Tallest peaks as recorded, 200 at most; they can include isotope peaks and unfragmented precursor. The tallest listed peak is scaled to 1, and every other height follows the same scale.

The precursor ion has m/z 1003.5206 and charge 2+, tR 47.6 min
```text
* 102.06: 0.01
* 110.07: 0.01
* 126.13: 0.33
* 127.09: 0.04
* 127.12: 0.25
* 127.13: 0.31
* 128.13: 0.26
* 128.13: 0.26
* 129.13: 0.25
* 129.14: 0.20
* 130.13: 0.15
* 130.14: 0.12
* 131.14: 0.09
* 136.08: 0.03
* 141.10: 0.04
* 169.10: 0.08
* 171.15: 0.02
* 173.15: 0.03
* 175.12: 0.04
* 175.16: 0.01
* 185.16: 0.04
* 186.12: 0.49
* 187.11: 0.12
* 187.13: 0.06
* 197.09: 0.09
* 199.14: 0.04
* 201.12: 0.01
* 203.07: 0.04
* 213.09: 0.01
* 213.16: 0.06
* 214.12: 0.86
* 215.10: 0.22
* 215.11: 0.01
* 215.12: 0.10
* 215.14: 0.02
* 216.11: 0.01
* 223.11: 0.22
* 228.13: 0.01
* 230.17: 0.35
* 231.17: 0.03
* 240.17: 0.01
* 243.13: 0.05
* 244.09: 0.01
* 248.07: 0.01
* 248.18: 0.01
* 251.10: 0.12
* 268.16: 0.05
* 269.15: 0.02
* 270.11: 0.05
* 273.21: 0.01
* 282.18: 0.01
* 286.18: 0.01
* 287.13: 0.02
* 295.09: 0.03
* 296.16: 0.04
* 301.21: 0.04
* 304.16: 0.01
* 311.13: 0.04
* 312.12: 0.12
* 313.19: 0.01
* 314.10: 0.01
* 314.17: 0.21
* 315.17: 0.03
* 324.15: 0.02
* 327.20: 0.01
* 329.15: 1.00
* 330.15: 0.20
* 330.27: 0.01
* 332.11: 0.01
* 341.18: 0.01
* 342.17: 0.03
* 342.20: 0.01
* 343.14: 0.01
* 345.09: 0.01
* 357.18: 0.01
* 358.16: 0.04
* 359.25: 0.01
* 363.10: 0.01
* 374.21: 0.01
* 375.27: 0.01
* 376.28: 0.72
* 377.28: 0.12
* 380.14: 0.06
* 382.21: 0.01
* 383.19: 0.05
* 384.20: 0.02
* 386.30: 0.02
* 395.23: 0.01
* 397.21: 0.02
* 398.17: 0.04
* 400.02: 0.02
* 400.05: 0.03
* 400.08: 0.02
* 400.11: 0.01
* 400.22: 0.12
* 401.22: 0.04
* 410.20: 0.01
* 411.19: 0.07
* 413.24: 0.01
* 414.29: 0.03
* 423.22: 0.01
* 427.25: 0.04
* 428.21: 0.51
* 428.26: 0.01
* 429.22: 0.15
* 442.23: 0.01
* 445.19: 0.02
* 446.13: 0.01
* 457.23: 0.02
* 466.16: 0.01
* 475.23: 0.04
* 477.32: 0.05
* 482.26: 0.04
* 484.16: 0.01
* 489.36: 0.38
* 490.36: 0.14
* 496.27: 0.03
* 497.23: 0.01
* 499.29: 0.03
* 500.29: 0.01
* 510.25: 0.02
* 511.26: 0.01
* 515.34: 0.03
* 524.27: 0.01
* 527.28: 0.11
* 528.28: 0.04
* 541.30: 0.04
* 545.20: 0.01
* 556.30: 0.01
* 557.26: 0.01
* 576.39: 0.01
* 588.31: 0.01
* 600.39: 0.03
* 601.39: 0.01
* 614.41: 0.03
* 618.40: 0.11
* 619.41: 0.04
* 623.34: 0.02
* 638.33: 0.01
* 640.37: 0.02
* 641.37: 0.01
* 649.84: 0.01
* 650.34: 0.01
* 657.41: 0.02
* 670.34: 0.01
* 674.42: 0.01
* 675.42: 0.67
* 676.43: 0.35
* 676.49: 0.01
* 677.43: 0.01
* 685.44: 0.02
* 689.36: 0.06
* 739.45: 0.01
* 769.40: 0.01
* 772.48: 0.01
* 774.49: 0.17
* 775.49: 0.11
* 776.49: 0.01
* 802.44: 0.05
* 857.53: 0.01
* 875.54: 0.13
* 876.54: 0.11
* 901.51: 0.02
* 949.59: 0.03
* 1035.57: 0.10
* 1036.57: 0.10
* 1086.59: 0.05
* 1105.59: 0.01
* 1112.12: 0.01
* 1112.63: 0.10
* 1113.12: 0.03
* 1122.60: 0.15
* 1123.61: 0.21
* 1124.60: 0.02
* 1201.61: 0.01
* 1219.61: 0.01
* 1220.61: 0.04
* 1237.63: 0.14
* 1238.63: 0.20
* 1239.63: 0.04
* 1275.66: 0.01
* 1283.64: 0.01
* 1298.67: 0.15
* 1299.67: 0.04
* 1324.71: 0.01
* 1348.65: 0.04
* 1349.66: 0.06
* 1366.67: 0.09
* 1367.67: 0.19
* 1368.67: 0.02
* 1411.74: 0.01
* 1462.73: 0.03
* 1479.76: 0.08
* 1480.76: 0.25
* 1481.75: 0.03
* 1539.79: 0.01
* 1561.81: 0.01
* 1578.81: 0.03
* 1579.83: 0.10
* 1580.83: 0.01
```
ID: NVDVVLEDSC[Carbamidomethyl]TVGEIK[TMT6plex] - secure
Precursor error: +1.3 ppm; Intensity explained: 80%; Bonds covered: 14 of 15; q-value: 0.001; Protein: FAS-associated factor 1 (Faf1, Q924K2); Location: 110-125; Species: Rattus norvegicus; Neutral mass: 2005.027 Da; Order not fixed by the main ion series: N1-V2
Peak identities: 376.28 [y1] | 489.36 [y2] | 618.40 [y3] | 675.42 [y4] | 774.49 [y5] | 875.54 [y6] | 1035.57 [y7] | 1122.60 [y8] | 1237.63 [y9] | 1366.67 [y10] | 1479.76 [y11] | 1578.81 [y12] | 214.12 [b2] | 329.15 [b3] | 428.21 [b4] | 527.28 [b5] | 640.37 [b6] | 769.40 [b7] | 359.25 [y1-NH3] | 600.39 [y3-H2O] | 657.41 [y4-H2O] | 857.53 [y6-H2O] | 1219.61 [y9-H2O] | 1220.61 [y9-NH3] | 1348.65 [y10-H2O] | 1462.73 [y11-NH3] | 1561.81 [y12-NH3] | 197.09 [b2-NH3] | 311.13 [b3-H2O] | 312.12 [b3-NH3] | 410.20 [b4-H2O] | 411.19 [b4-NH3] | 510.25 [b5-NH3] | 623.34 [b6-NH3] | 186.12 [a2] | 400.22 [a4] | 499.29 [a5] | 171.15 [int(VV-CO)] | 185.16 [int(VL-CO)] | 187.11 [int(VD-CO)] | 199.14 [int(VV)] | 201.12 [int(TV)] | 203.07 [int(DS)] | 213.16 [int(VL)] | 215.10 [int(VD)] | 215.14 [int(LE-CO)] | 243.13 [int(LE)] | 248.07 [int(SC[Carbamidomethyl])] | 314.10 [int(EDS-H2O)] | 314.17 [int(VDV)] | 332.11 [int(EDS)] | 342.20 [int(VLE)] | 345.09 [int(DSC[Carbamidomethyl]-H2O)] | 358.16 [int(LED)] | 363.10 [int(DSC[Carbamidomethyl])] | 413.24 [int(VDVV)] | 427.25 [int(DVVL)] | 445.19 [int(LEDS)] | 457.23 [int(VLED)] | 102.06 [immonium E] | 230.17 [whole tag] | 126.13 [reporter ion] | 127.12 [reporter ion] | 127.13 [reporter ion] | 128.13 [reporter ion] | 128.13 [reporter ion] | 129.13 [reporter ion] | 129.14 [reporter ion] | 130.13 [reporter ion] | 130.14 [reporter ion] | 131.14 [reporter ion] | 187.13 [a2 M+1] | 215.12 [b2 M+1] | 231.17 [whole tag M+1] | 315.17 [int(VDV) M+1] | 330.15 [b3 M+1] | 377.28 [y1 M+1] | 401.22 [a4 M+1] | 428.26 [int(DVVL) M+1] | 429.22 [b4 M+1] | 490.36 [y2 M+1] | 500.29 [a5 M+1] | 511.26 [b5-NH3 M+1] | 528.28 [b5 M+1] | 601.39 [y3-H2O M+1] | 619.41 [y3 M+1] | 641.37 [b6 M+1] | 676.43 [y4 M+1] | 677.43 [y4 M+2] | 775.49 [y5 M+1] | 776.49 [y5 M+2] | 876.54 [y6 M+1] | 1036.57 [y7 M+1] | 1123.61 [y8 M+1] | 1124.60 [y8 M+2] | 1238.63 [y9 M+1] | 1239.63 [y9 M+2] | 1349.66 [y10-H2O M+1]

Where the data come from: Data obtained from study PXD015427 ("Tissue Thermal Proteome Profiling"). The specimen is from Rattus norvegicus. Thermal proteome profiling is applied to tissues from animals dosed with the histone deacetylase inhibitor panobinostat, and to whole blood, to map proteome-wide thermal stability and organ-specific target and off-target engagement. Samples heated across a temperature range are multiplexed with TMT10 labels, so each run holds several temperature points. Proteins were subjected to digestion with trypsin. Spectra were recorded on Q Exactive using HCD fragmentation.